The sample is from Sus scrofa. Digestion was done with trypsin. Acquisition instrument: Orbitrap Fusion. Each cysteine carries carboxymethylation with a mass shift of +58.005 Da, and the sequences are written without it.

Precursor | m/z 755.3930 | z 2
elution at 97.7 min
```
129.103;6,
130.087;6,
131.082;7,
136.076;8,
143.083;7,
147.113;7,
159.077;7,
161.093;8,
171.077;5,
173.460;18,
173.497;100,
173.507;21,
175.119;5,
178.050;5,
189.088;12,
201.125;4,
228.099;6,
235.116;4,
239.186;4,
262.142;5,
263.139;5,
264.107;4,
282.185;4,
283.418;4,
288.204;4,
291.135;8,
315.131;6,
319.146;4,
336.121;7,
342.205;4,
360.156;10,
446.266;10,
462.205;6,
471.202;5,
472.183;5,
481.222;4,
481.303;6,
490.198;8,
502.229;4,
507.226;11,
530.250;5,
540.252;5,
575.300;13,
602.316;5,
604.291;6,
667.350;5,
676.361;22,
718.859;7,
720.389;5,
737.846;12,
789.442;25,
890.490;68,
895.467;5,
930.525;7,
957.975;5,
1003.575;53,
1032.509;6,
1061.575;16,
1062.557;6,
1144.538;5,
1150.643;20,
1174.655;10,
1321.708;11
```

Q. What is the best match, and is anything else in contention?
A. STGNFLTLTEALDK
Certainty: confident, 99%

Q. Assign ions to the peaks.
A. {"y1": 147.113, "y2": 262.142, "y4": 446.266, "y5": 575.300, "y6": 676.361, "y7": 789.442, "y8": 890.490, "y9": 1003.575, "y10": 1150.643, "y12": 1321.708, "b2": 189.088, "b4": 360.156, "b5": 507.226, "y1-H2O": 129.103, "y1-NH3": 130.087, "b2-H2O": 171.077, "b3-H2O": 228.099, "b5-NH3": 490.198, "a2": 161.093, "int. TG-CO": 131.082, "int. TG": 159.077}

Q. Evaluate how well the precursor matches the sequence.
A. Against the calculated m/z of 755.3934, the error is -0.5 ppm.

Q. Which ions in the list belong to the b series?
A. b2, b4 and b5.

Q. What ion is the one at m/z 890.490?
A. The identity of the m/z 890.490 peak is y8: the last 8 residues (TLTEALDK), charge 1+.

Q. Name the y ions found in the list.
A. y1, y2, y4, y5, y6, y7, y8, y9, y10 and y12.